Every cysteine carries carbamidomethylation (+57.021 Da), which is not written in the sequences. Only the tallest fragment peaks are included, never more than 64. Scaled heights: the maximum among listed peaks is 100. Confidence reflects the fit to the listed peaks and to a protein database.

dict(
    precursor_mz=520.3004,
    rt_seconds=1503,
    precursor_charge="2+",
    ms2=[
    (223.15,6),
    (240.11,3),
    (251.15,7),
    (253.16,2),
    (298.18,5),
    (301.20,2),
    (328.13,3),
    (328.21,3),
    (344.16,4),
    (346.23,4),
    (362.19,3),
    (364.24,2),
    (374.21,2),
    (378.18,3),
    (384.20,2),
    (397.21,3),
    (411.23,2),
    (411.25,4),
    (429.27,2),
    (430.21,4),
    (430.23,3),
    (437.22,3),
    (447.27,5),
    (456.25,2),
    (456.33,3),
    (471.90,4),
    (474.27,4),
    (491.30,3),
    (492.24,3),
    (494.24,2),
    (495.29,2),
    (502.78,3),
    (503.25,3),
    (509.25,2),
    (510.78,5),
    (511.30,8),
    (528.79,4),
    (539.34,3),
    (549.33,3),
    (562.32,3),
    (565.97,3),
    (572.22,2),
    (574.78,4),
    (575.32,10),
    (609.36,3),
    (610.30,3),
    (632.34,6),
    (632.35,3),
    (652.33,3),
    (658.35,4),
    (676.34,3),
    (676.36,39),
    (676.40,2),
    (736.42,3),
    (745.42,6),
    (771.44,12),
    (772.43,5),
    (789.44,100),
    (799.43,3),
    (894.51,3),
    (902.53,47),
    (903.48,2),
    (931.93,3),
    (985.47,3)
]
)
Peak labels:
- a(2), 223.15
- b(2), 251.15
- y(3)-NH3, 344.16
- b(3)-H2O, 346.23
- b(3), 364.24
- LLTT internal, 429.27
- b(4)-H2O, 447.27
- y(4)-H2O, 456.25
- y(4), 474.27
- parent-H2O²⁺, 511.30
- y(5), 575.32
- y(6)-H2O, 658.35
- y(6), 676.36
- b(7), 736.42
- y(7)-H2O, 771.44
- y(7)-NH3, 772.43
- y(7), 789.44
- y(8), 902.53
ID: HLLTTLGER, 99%
Modifications: none
Calculated mass: 1038.5822 Da
Precursor mass error: +3.9 ppm
Matched intensity: 65%
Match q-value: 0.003

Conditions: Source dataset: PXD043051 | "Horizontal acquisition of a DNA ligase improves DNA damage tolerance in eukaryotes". Organism of origin: Adineta vaga. Conditions of this sample: material: whole animal soluble protein extract. The sample was digested using trypsin. Note that the instrument was timsTOF Pro.